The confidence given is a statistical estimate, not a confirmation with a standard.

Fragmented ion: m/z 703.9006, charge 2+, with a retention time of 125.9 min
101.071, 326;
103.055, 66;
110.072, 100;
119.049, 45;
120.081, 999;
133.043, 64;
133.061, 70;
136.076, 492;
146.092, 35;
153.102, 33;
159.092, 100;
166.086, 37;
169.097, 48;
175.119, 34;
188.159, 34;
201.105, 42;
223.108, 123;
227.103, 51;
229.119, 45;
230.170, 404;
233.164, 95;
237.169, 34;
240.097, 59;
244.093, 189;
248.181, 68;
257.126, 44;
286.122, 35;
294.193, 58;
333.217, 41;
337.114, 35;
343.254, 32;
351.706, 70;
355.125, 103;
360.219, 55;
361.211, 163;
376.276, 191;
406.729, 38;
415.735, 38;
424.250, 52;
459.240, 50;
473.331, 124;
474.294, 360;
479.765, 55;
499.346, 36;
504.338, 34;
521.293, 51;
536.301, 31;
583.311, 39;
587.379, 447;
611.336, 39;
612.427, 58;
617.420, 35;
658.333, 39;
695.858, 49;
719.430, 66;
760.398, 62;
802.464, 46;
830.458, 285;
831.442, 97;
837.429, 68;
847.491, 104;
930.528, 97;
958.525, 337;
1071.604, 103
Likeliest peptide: [TMT6plex]-MLLDQQLLFG
Est. probability: 99%
Modified residues: a TMT 6/10/11-plex tag on the N-terminus
Molecular formula: C62[13C]4H108N13[15N]O17S
Calculated mass: 1405.7842 Da
Precursor error: +1.7 ppm
Share of listed intensity explained: 51%
Observed mass: 1405.787 Da
Order taken from the database: D4-Q5, F9-G10
Peak identities: immonium F 120.081; b3 587.379; tag ion 230.170; b2 474.294; b6 958.525; immonium Q 101.071; b5 830.458; b1 361.211; y2 223.108; b7 1071.604; a6 930.528; a5 802.464; a1 333.217

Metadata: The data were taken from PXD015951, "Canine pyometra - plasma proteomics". Source species: Canis lupus familiaris. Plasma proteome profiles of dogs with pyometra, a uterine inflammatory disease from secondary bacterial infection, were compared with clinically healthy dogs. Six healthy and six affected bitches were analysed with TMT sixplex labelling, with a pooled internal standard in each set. The sample: material: blood plasma. The proteins had been digested by trypsin. Measured on Q Exactive Plus.